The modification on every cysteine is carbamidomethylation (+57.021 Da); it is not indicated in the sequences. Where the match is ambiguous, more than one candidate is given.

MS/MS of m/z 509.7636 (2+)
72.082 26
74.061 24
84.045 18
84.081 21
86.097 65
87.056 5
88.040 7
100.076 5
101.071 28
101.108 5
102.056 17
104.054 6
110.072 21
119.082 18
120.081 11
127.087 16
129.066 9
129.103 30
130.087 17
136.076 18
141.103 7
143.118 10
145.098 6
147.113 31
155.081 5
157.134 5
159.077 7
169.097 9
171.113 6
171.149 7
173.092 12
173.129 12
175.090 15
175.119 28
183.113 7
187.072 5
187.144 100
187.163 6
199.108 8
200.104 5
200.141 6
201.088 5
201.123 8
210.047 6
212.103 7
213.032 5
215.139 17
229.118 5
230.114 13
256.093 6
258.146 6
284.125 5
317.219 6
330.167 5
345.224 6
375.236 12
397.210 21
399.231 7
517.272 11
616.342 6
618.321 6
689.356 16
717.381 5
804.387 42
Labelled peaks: a2+ 187.144; Imm-L/I 86.097; y7+ 804.387; Imm-Q 101.071; y1+ 175.119; a1+ 74.061; Imm-Q-NH3 84.045; b2+ 215.139; y6+ 689.356; y3+ 375.236; Imm-D 88.040; y5+ 618.321; b3+ 330.167
Matches:
1. TLDAQDLSR (0.99)
Molecular formula: C41H71N13O17; Calculated mass: 1017.5091 Da; Precursor mass error: +3.5 ppm; Protein match: MYOsin heavy chain structural genes (myo-5, Q21000); Residues: 444-452; Protein's organism: Caenorhabditis elegans

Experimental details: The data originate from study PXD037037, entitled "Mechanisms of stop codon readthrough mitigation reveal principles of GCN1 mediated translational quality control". Species in the dataset: Caenorhabditis elegans and Homo sapiens. The protease here was trypsin. Fragmentation: HCD; instrument: Q Exactive HF.